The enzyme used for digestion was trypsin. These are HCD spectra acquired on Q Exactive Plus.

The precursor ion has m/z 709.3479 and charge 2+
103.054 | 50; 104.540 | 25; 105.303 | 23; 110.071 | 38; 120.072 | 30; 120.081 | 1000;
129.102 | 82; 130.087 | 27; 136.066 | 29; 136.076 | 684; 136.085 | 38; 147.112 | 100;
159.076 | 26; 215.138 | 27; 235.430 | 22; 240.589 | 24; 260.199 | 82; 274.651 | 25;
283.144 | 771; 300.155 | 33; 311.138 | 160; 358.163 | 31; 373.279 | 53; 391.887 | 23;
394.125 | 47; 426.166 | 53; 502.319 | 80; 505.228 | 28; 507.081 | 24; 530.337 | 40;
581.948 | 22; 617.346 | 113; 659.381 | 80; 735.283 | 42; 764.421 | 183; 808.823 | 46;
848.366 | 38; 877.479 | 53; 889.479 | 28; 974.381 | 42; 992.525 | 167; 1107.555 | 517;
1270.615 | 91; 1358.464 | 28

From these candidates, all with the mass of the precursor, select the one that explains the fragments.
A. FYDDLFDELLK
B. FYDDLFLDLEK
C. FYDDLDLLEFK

Option A: FYDDLFDELLK.

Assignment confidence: very strong, 99%
What each peak is: 147.112 -> y1, 260.199 -> y2, 373.279 -> y3, 502.319 -> y4, 617.346 -> y5, 764.421 -> y6, 992.525 -> y8, 1107.555 -> y9, 1270.615 -> y10, 311.138 -> b2, 426.166 -> b3, 129.102 -> y1-18, 130.087 -> y1-17, 283.144 -> a2, 394.125 -> internal-YDD, 505.228 -> internal-LFDE, 120.081 -> imm(F), 136.076 -> imm(Y)